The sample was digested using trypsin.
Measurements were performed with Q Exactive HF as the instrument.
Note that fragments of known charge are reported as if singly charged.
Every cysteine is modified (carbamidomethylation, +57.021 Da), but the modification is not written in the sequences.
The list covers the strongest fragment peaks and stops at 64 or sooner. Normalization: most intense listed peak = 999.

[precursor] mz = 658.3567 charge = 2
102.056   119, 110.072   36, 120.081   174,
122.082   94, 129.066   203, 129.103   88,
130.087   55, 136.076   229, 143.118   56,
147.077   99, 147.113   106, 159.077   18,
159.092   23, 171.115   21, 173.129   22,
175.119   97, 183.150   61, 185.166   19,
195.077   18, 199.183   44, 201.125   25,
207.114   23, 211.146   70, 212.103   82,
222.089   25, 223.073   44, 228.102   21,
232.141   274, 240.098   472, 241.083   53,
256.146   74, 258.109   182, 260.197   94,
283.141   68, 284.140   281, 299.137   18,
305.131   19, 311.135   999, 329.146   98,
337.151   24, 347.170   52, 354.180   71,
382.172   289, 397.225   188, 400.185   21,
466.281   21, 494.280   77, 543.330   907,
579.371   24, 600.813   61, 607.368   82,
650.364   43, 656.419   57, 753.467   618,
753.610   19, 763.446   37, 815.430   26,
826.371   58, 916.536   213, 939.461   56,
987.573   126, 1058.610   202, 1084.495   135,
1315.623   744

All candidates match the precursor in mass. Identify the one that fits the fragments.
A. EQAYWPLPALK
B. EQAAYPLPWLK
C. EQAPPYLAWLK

B
Matched b and y ions by option: 7 for A, 12 for B and 7 for C.

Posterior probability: 99%
Peak labels: 147.113 y1, 260.197 y2, 543.330 y4, 656.419 y5, 753.467 y6, 916.536 y7, 987.573 y8, 494.280 y8 2+, 1058.610 y9, 258.109 b2, 329.146 b3, 400.185 b4, 129.103 y1-H2O, 130.087 y1-NH3, 240.098 b2-H2O, 241.083 b2-NH3, 311.135 b3-H2O, 382.172 b4-H2O, 102.056 a1, 183.150 int. PL-CO, 211.146 int. PL, 256.146 int. PW-CO, 284.140 int. PW, 397.225 int. LPW, 136.076 imm(Y), 159.092 imm(W)